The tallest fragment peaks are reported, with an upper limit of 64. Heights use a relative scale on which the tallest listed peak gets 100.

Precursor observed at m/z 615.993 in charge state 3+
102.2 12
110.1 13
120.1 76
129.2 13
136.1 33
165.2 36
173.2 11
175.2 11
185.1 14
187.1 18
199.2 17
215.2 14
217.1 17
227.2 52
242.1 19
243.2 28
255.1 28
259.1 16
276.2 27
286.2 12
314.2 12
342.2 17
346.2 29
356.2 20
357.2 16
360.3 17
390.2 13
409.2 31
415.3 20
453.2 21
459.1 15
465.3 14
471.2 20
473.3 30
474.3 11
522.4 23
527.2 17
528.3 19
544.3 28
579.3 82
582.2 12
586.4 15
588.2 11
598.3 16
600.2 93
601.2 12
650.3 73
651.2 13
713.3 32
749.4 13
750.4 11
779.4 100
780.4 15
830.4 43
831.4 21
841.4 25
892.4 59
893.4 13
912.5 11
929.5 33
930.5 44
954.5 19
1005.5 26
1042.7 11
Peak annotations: 120.1 imm. F, 175.2 y1, 227.2 a2, 255.1 b2, 314.2 a3, 342.2 b3, 390.2 y7^2, 409.2 y3, 453.2 b4-18, 471.2 b4, 522.4 y4, 579.3 y5, 582.2 b5-18, 600.2 b5, 601.2 b5 isotope, 650.3 y6, 651.2 y6 isotope, 713.3 b6, 779.4 y7, 780.4 y7 isotope, 841.4 b7, 892.4 y8, 893.4 y8 isotope, 954.5 b8, 1005.5 y9
Proposed sequence: [Delta:H(2)C(2)]-DLSEELQILEAGLFSR - moderate
Neutral mass: 1844.957 Da

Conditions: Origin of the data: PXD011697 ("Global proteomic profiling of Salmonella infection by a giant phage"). Origin (species): Salmonella phage SPN3US. Enzyme used for proteolysis: trypsin. Instrument used: Orbitrap Fusion Lumos. Fragment masses are of low resolution, good to about 0.5 m/z.